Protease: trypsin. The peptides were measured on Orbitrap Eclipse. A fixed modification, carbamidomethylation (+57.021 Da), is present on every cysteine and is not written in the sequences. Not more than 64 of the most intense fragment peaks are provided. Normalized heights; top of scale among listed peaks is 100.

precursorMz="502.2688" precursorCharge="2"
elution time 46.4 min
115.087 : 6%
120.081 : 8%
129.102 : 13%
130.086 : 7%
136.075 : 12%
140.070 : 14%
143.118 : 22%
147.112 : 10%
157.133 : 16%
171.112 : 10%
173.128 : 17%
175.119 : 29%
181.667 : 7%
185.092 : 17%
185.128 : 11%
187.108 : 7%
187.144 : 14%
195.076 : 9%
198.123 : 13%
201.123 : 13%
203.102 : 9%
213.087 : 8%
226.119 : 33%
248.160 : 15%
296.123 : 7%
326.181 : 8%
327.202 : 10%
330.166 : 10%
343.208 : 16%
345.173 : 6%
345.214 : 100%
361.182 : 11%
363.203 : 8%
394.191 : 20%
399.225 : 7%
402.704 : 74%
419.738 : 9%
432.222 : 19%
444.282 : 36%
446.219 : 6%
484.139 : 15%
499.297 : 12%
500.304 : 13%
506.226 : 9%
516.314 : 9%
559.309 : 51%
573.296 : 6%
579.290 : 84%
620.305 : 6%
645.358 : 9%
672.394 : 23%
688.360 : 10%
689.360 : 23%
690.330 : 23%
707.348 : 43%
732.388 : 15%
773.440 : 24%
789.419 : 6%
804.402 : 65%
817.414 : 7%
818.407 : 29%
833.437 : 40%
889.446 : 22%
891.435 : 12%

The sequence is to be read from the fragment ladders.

Precursor (2+) at m/z 502.2688: neutral mass 1002.523 Da.

In the y series, reading runs from the C-terminus and begins at water plus a proton (19.018):
y1 147.112: +128.094 = K
y2 248.160: +101.048 = T
y3 345.214: +97.054 = P
y4 444.282: +99.068 = V
y5 559.309: +115.027 = D
y6 672.394: +113.085 = L/I
y7 773.440: +101.046 = T
MH+ - last y ion: 230.09 = a gap consistent with E + T, or M + V

Partial sequence: [230.09 Da]TLDVPTK. Read L as L or I.

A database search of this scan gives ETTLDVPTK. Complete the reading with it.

ET weighs 230.090, for the gap of 230.09.
Whole peptide: calculated 1002.523 Da, measured 1002.523.

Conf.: confident
Fragment matches:
y1: 147.112
y2: 248.160
y3: 345.214
y4: 444.282
y5: 559.309
y6: 672.394
y7: 773.440
y1-H2O: 129.102
y1-NH3: 130.086
y3-H2O: 327.202
b2-H2O: 213.087
a2: 203.102
int TLD: 330.166